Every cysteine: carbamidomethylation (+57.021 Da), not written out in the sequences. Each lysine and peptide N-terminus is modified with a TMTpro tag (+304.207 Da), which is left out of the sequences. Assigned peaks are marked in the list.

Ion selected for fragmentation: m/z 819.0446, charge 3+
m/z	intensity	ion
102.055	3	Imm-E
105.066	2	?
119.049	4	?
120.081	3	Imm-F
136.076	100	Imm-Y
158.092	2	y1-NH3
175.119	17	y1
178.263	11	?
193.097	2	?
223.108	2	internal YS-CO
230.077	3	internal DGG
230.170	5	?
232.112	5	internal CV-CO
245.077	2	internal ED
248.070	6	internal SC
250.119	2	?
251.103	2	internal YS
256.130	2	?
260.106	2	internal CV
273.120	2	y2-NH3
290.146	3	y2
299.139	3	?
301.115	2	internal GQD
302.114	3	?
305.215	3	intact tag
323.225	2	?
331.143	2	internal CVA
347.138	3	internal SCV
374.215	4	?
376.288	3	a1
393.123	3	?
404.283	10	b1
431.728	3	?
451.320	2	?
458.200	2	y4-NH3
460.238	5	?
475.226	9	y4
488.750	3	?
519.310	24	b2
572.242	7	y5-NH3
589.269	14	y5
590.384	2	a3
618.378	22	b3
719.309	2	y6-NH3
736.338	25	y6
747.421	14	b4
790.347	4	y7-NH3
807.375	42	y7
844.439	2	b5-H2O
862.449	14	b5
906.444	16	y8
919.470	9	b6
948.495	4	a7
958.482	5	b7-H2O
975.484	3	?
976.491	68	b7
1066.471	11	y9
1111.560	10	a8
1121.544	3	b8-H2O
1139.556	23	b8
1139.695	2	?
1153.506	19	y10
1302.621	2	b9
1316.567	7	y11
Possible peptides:
1) VDVEDGGYYSCVAFNGQDR (high, 99%)
Mods: only the fixed ones; Elemental formula: C99[13C]7H156N26[15N]2O37S; Theoretical neutral mass: 2454.1082 Da; From protein: Papilin (Papln, Q9EPX2); Protein positions: 1102-1120; Species: Mus musculus; Observed mass: 2454.112 Da; Order not shown by the fragments: G16-Q17

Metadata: Sample: Mus musculus. Digestion enzyme: trypsin. Instrument used: Orbitrap Fusion Lumos. Fragmentation used: HCD.